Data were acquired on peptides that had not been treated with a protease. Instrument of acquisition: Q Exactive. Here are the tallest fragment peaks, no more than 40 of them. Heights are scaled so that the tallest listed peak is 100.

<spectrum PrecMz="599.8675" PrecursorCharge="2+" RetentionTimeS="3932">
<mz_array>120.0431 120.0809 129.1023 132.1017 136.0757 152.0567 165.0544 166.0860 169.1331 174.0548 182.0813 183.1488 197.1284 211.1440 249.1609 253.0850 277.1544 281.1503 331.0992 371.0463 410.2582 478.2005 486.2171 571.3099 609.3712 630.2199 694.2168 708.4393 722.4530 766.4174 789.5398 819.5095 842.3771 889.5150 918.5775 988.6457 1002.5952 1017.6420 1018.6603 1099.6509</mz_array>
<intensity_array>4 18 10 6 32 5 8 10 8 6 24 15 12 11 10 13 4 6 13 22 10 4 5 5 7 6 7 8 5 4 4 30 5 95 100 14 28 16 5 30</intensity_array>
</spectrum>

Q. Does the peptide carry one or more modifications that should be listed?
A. No.

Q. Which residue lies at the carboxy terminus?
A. Y, tyrosine.

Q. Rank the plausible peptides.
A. VPLPRLLEVY [99%]

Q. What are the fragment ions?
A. imm Y = 136.0757, a2 = 169.1331, y1 = 182.0813, PL-CO internal = 183.1488, b2 = 197.1284, PL internal = 211.1440, y2 = 281.1503, PRLLE internal = 609.3712, PRLLEV internal = 708.4393, b7 = 789.5398, y7 = 889.5150, b8 = 918.5775, y8 = 1002.5952, b9 = 1017.6420, y9 = 1099.6509

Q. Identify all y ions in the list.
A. y1, y2, y7, y8 and y9.

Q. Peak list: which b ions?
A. b2, b7, b8 and b9.

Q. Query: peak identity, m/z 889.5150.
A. The m/z 889.5150 peak is y7, meaning the last 7 residues (PRLLEVY), charge 1+.